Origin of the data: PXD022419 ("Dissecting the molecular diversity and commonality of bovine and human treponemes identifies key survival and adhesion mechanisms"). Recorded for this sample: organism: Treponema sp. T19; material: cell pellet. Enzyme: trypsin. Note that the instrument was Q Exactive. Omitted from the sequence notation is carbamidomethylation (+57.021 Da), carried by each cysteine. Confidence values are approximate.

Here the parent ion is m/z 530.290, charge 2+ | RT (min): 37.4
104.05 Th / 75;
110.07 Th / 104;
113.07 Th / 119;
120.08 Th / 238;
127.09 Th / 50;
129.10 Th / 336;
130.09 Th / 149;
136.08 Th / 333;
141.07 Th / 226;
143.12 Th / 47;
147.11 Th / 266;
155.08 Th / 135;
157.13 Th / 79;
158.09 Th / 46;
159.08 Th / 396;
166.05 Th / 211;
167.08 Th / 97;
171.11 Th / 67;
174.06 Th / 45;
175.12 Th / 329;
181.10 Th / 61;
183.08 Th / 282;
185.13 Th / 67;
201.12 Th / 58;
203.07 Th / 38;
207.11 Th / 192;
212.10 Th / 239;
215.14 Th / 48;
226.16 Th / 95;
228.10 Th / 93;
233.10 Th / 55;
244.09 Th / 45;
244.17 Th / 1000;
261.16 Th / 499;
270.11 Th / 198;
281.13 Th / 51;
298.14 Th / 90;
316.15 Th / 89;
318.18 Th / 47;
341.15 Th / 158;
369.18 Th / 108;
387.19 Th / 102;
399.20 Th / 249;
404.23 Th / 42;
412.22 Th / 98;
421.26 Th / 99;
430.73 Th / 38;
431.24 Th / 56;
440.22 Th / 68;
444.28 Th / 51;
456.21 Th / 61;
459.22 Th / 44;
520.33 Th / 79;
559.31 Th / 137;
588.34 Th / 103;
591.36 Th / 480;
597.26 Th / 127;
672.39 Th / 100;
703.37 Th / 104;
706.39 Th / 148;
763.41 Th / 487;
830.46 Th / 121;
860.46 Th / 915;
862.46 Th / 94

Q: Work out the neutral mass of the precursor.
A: 1058.565 Da, from (m/z − 1.00728) × 2.

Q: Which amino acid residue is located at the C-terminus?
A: The residue is lysine (K).

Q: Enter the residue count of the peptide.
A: It contains 11 residues.

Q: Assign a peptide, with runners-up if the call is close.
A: ASASALDSIPK
Confidence: confident

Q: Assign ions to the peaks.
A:
| m/z | ion |
|---|---|
| 129.10 | y1-18 |
| 130.09 | y1-17 |
| 141.07 | b2-18 |
| 147.11 | y1 |
| 159.08 | b2 |
| 212.10 | b3-18 |
| 226.16 | y2-18 |
| 244.17 | y2 |
| 298.14 | internal LDS-18 |
| 316.15 | internal LDS |
| 387.19 | internal SALD |
| 444.28 | y4 |
| 559.31 | y5 |
| 672.39 | y6 |
| 830.46 | y8 |